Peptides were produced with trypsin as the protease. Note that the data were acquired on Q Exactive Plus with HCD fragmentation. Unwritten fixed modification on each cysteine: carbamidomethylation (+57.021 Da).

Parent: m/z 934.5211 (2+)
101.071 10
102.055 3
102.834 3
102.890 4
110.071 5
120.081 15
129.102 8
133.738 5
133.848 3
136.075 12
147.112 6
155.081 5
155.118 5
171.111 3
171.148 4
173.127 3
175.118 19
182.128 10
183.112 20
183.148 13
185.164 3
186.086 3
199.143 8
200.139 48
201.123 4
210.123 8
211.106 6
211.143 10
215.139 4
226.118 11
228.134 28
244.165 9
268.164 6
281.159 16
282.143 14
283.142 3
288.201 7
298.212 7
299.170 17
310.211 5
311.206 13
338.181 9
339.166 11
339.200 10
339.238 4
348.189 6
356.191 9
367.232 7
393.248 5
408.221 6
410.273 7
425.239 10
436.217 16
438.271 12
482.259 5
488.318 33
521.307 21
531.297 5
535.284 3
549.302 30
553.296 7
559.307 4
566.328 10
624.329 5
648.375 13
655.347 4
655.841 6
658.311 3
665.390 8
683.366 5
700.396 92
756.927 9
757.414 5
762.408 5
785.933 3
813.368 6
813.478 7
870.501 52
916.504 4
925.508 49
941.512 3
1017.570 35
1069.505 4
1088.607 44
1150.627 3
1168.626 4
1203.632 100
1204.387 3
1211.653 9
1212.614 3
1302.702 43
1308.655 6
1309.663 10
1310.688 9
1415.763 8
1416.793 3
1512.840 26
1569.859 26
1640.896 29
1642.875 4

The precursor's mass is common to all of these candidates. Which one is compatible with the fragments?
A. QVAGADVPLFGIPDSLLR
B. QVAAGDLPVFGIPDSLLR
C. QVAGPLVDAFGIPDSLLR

Candidate C: QVAGPLVDAFGIPDSLLR. Matched b and y ion counts: 15 for A, 13 for B and 20 for C.

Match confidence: 99%
Fragment ions:
  101.07 a1
  120.08 immonium F
  155.08 internal GP
  171.11 internal VA
  173.13 internal SL-CO
  175.12 y1
  183.11 internal SL-H2O
  183.15 internal PL-CO
  200.14 a2
  201.12 internal SL
  210.12 b2-H2O
  211.11 b2-NH3
  211.14 internal PL
  226.12 internal AGP
  228.13 b2
  268.16 internal GPL
  281.16 b3-H2O
  282.14 b3-NH3
  288.20 y2
  299.17 b3
  310.21 internal PLV
  338.18 b4-H2O
  339.17 b4-NH3
  339.20 internal AGPL
  356.19 b4
  367.23 internal GPLV
  425.24 internal PLVD
  436.22 b5-NH3
  488.32 y4
  549.30 b6-NH3
  566.33 b6
  648.38 b7-NH3
  665.39 b7
  683.37 y6-NH3
  700.40 y6
  756.93 y14++
  762.41 b8-H2O
  813.48 y7
  870.50 y8
  925.51 precursor-H2O++
  1017.57 y9
  1088.61 y10
  1150.63 b12-H2O
  1168.63 b12
  1203.63 y11
  1302.70 y12
  1512.84 y14
  1569.86 y15
  1640.90 y16